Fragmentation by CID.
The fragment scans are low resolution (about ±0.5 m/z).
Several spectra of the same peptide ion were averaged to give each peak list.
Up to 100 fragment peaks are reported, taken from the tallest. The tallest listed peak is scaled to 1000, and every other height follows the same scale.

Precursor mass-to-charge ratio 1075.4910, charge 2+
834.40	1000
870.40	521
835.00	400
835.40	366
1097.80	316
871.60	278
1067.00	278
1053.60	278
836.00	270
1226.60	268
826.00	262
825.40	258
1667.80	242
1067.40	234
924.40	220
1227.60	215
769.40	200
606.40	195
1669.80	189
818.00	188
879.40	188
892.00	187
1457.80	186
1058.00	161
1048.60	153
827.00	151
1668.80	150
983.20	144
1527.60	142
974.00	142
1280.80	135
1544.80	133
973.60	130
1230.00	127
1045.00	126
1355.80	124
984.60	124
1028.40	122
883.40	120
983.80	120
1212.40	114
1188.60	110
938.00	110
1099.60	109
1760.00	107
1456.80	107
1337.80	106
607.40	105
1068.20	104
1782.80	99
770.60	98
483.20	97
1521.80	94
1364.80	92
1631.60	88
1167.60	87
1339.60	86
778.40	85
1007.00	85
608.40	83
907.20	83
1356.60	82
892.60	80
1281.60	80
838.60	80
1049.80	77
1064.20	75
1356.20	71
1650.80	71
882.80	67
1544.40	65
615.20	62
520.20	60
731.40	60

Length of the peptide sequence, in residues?
Peptide length = 18 residues.

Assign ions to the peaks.
  606.40 y5
  769.40 y6
  870.40 y7
  1097.80 y9
  1226.60 y10
  1355.80 y11
  1456.80 y12
  1667.80 y14
  834.40 y14 2+
  1782.80 y15
  892.00 y15 2+
  973.60 y16 2+
  483.20 b4
  924.40 b8
  1167.60 b10
  1544.80 b13
  1631.60 b14
  1650.80 y14-NH3
  882.80 y15-H2O 2+
  778.40 b7-NH3
  1527.60 b13-NH3
  770.60 y6 M+1
  871.60 y7 M+1
  1227.60 y10 M+1
  1668.80 y14 M+1

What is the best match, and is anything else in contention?
- GFYDPNTEENLTYSQLMK: 99%